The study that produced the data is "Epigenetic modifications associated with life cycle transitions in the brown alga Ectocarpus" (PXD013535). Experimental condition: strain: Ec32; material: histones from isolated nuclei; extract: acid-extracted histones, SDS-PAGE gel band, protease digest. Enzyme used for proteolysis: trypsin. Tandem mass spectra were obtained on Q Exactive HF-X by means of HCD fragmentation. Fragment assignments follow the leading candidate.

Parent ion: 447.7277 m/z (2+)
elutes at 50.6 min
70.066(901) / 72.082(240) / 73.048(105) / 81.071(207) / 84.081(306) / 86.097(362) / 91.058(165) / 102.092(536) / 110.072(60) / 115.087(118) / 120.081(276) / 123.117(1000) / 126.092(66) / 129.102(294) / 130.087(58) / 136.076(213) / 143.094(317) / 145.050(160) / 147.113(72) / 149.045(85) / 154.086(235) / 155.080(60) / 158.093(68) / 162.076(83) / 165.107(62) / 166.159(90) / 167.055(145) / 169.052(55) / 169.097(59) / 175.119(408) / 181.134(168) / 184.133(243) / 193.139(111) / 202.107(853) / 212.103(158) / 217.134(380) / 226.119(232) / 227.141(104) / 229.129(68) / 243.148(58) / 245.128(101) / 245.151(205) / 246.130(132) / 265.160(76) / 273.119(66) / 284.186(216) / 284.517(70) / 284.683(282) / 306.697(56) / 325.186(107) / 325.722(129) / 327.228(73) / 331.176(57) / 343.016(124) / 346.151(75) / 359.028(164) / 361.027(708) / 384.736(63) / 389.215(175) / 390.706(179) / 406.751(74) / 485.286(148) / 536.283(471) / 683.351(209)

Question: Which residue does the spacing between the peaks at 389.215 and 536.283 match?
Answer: That is a gap of 147.068, so it matches phenylalanine (F) (residue mass 147.068).

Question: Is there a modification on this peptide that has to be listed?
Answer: Nope.

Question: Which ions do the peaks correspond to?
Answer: 70.066 is P immonium, 536.283 is y4, 175.119 is y1, 120.081 is F immonium, 72.082 is V immonium, 683.351 is y5, 390.706 is y6^2, 389.215 is y3, 212.103 is b3, 158.093 is y1-17, 273.119 is y2-17

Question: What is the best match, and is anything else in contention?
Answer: GGPFFVDR
ID confidence: firm, 99%

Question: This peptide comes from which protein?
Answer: Uncharacterized protein (Esi_0077_0025, D8LSV7), residues 139 to 146.